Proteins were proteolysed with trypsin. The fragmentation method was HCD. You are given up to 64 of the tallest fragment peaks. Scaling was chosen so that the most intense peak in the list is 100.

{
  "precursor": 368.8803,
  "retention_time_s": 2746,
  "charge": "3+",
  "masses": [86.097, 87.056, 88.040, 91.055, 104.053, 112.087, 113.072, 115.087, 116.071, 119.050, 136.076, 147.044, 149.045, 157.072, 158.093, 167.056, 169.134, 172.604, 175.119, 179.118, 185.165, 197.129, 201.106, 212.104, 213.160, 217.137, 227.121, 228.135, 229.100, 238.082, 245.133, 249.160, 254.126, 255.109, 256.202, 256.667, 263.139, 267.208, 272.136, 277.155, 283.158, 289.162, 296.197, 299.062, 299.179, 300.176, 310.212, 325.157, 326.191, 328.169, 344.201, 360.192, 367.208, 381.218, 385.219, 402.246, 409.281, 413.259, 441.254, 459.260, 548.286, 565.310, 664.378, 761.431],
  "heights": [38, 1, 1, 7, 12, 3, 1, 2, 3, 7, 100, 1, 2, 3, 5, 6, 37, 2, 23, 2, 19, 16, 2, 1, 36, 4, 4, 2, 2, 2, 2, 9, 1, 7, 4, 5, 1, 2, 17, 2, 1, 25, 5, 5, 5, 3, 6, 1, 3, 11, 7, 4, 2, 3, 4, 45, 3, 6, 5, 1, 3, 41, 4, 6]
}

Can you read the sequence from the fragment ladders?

The 3+ precursor at m/z 368.8803 corresponds to a neutral mass of 1103.619 Da.

Reading the y ions from the C-terminus, with water plus a proton (19.018) as the start:
y1 175.119: +156.101 = R
y2 289.162: +114.043 = N
y3 402.246: +113.084 = L/I
y4 565.310: +163.064 = Y
y5 664.378: +99.068 = V
y6 761.431: +97.053 = P
Remainder from the last y ion to MH+: 343.20 = a gap that this step does not resolve

Starting from a proton (1.007), the b series reads from the N-terminus:
b2 213.160: +212.153 = a gap, perhaps L/I + V
b3 344.201: +131.041 = M
b4 441.254: +97.053 = P

Reading, N- to C-terminus: [212.153]MPVYLNR (unresolved stretches are given as masses). L stands for leucine or isoleucine, which have the same mass.

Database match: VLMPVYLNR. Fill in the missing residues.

212.153: VL, 212.152 by calculation
Whole peptide: calculated 1103.616 Da, measured 1103.619.

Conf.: 0.99
Marked peaks: 175.119 -> y1 +R; 289.162 -> y2 +N; 402.246 -> y3 +L; 565.310 -> y4 +Y; 283.158 -> y4^2; 664.378 -> y5 +V; 761.431 -> y6 +P; 381.218 -> y6^2; 213.160 -> b2 +VL; 344.201 -> b3 +M; 441.254 -> b4 +P; 158.093 -> y1-NH3; 272.136 -> y2-NH3; 385.219 -> y3-NH3; 548.286 -> y4-NH3; 326.191 -> b3-H2O; 185.165 -> a2; 413.259 -> a4; 169.134 -> internal-PV-CO; 197.129 -> internal-PV; 201.106 -> internal-MP-CO; 217.137 -> internal-LM-CO; 228.135 -> internal-LN; 229.100 -> internal-MP; 245.133 -> internal-LM; 249.160 -> internal-YL-CO; 263.139 -> internal-VY; 277.155 -> internal-YL; 328.169 -> internal-MPV; 360.192 -> internal-PVY; 86.097 -> immonium L/I; 87.056 -> immonium N; 104.053 -> immonium M; 112.087 -> immonium R-NH3; 136.076 -> immonium Y